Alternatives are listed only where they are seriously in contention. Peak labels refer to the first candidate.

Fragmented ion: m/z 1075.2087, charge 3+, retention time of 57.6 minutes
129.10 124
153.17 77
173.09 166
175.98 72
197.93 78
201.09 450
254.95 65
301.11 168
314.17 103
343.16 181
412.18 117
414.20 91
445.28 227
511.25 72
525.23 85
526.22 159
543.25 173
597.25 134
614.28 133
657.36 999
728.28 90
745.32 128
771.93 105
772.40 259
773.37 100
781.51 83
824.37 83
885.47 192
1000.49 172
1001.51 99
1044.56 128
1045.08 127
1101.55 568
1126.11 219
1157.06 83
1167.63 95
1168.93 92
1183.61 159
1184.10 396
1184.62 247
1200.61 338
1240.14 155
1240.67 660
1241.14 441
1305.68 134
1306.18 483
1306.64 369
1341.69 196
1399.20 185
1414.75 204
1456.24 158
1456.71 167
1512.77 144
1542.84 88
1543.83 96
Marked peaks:
129.10,y1-H2O
173.09,a2
201.09,b2
301.11,internal-NDA
314.17,b3
343.16,internal-LND
412.18,internal-PDAQ
414.20,internal-LNDA
445.28,y4
511.25,internal-PDAQV
525.23,b5-H2O
526.22,b5-NH3
543.25,b5
597.25,b6-NH3
614.28,b6
657.36,y6
728.28,b7-NH3
745.32,b7
771.93,y14 2+
885.47,y8
1000.49,y9
1044.56,y19 2+
1101.55,y10
1126.11,y20 2+
1183.61,y21 2+
1200.61,y11
1240.14,y22 2+
1305.68,y23 2+
1414.75,y13
1542.84,y14
Assignment: AELNDAMLDYGFDIIKTLVTDIDPDAQVK
Probability correct: 99%
Modified residues: none; Monoisotopic mass: 3222.6006 Da; Error: +1.1 ppm; Share of listed intensity explained: 56%; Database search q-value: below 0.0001; Protein: Band 7 protein (Celly_1324, F0RHB0); Residues: 143-171; Observed mass: 3222.604 Da; Stretches of unproven order: A1-E2, N4-D5, G11-I15, T17-L18, I22-D23, P24-D25, A26-K29

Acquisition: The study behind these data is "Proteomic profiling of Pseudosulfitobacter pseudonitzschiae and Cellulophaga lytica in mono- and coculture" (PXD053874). The study covers Cellulophaga lytica and Pseudosulfitobacter pseudonitzschiae. Sample conditions: material: cells from agar colonies; medium: RMAR agar (1.2% agar). The protein sample was treated with trypsin for digestion. Spectra from Orbitrap Exploris 480, fragmentation method HCD.